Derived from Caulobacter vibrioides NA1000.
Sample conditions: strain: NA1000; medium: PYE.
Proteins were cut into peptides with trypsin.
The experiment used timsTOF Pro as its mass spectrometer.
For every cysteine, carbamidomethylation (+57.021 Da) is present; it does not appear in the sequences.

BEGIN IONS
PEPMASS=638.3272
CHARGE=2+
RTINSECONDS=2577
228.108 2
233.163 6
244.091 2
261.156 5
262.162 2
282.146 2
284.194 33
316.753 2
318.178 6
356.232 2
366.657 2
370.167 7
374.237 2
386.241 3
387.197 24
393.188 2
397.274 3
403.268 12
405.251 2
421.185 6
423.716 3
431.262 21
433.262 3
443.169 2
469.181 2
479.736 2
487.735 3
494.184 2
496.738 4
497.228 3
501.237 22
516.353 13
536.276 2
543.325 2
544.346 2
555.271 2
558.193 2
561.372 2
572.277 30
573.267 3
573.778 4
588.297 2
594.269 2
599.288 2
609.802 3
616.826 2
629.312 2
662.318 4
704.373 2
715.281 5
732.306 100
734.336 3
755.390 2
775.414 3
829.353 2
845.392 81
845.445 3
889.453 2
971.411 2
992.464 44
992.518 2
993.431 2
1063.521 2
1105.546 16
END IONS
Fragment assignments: y(3) 387.197, y(4) 501.237, y(5) 572.277, y(6) 732.306, y(6)^2 366.657, y(7) 845.392, y(8) 992.464, y(8)^2 496.738, y(9) 1105.546, b(3) 284.194, b(4) 431.262, b(5) 544.346, b(6) 704.373, b(7) 775.414, b(8) 889.453, y(3)-17 370.167, y(6)-17 715.281, y(8)-18^2 487.735, a(4) 403.268, a(5) 516.353, prec-18^2 629.312, internal-CANP 443.169
Potential peptides:
- GLLFICANPDR (prob. 0.99)
Modified residues: only the fixed ones | Formula: C56H90N16O16S | Precursor mass error: -3.4 ppm | Explained intensity: 79% | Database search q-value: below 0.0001 | Protein match: HAD superfamily sugar phosphatase (CCNA_00742, A0A0H3C7P2) | Protein positions: 154-164 | Protein's organism: Caulobacter vibrioides | Order not fixed by the main ion series: G1-L2, P9-R11